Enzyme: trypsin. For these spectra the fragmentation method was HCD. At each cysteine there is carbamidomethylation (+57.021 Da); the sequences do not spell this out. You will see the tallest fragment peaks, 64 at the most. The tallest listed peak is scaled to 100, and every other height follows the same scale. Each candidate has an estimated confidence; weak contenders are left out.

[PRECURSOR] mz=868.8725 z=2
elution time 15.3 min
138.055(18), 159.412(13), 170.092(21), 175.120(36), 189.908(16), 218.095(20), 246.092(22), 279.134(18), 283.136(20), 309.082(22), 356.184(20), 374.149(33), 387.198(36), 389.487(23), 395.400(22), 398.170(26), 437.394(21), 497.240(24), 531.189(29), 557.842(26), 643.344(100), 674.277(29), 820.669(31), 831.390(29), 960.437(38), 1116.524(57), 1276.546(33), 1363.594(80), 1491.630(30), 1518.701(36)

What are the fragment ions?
[(175.120, "y1"), (218.095, "a2"), (246.092, "b2"), (374.149, "b3"), (387.198, "y3"), (497.240, "y4-H2O"), (831.390, "y7"), (960.437, "y8"), (1116.524, "y10"), (1276.546, "y11"), (1363.594, "y12"), (1491.630, "y13")]

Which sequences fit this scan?
NMQSCGVESTQQPDR
Conf.: high, 99%
Other contenders: none found

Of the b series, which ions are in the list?
b2 and b3.

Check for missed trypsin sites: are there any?
No, none.

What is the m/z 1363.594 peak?
m/z 1363.594 is assigned as y12, that is, the last 12 residues (SCGVESTQQPDR), charge 1+.

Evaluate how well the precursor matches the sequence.
Taking 868.8700 as the calculated m/z, the error equals +2.9 ppm.